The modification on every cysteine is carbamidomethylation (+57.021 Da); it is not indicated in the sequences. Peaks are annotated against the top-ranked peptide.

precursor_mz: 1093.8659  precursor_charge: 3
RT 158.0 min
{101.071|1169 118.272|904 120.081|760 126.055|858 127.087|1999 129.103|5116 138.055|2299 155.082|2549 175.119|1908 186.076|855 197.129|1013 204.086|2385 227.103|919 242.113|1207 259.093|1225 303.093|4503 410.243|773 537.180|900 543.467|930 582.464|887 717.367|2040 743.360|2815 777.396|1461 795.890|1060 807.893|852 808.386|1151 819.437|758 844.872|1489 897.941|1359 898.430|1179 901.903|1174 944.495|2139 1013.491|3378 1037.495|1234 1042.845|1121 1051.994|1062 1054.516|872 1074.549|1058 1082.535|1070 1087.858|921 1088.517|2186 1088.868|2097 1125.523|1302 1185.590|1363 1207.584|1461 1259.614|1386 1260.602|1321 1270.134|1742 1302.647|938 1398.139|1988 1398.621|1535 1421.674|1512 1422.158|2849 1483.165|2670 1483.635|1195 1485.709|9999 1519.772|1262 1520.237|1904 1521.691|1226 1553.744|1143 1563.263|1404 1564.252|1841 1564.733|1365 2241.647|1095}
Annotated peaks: imm(Q) 101.07, imm(F) 120.08, a2 127.09, b2 155.08, y1 175.12, b3 242.11, y6 717.37, y12(2+) 743.36, b17(2+) 897.94, y8 944.50, y26(3+) 1013.49, y17-H2O(2+) 1054.52, precursor-H2O(3+) 1087.86, y10 1259.61, y21(2+) 1270.13, y24(2+) 1421.67, y12 1485.71, y27(2+) 1563.26
Match: GPSPVSSEGIKDFFSMKPEWENLNQSNVR (high)
Theoretical neutral mass: 3278.5666 Da
Mass error: +2.8 ppm
Backbone bonds with an ion: 9 of 28
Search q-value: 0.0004
Residues the ladder does not order: G1-P2, P4-V5, S6-E8, G9-K17, P18-E19, W20-E21, N22-L23, N24-V28

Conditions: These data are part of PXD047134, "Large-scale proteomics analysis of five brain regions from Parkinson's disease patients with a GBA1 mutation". The sample is from Homo sapiens. Sample details: material: brain tissue; clinical group: idiopathic Parkinson's disease. Digestion: trypsin. Spectra were recorded on Q Exactive HF using HCD fragmentation.